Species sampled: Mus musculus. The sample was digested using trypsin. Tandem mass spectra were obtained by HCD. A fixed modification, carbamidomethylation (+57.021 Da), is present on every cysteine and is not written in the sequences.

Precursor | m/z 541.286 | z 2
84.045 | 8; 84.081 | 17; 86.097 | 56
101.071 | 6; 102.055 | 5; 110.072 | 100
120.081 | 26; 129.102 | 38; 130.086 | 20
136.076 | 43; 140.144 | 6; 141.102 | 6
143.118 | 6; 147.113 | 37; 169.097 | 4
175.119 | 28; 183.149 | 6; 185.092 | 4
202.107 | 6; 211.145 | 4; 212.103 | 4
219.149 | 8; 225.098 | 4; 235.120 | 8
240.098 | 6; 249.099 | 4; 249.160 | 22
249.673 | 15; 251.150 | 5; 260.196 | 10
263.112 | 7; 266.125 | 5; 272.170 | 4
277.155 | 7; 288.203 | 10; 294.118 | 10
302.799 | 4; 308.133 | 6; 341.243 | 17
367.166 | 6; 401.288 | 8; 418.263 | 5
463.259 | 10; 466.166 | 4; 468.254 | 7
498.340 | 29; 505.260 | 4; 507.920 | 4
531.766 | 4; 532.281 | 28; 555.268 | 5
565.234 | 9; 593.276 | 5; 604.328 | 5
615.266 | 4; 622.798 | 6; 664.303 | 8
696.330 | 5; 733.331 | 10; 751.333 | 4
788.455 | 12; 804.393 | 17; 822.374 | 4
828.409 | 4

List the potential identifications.
[Formyl]-QHGDVVSAIK, probability 0.90

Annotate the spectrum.
imm H = 110.072, imm L/I = 86.097, y_1-H2O = 129.102, y_1 = 147.113, precursor-H2O^2 = 532.281, y_1-NH3 = 130.086, imm K-NH3 = 84.081, y_8 = 788.455, y_9^2 = 463.259, b_7-H2O = 733.331, b_2 = 294.118, y_2 = 260.196, b_5 = 565.234, imm Q-NH3 = 84.045, b_6 = 664.303, imm Q = 101.071, b_7-H2O^2 = 367.166, a_2 = 266.125, y_4 = 418.263, b_7 = 751.333, b_4 = 466.166, b_8 = 822.374

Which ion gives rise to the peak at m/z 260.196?
The peak at m/z 260.196 is the ion y_2, which here means the last 2 residues (IK), charge 1+.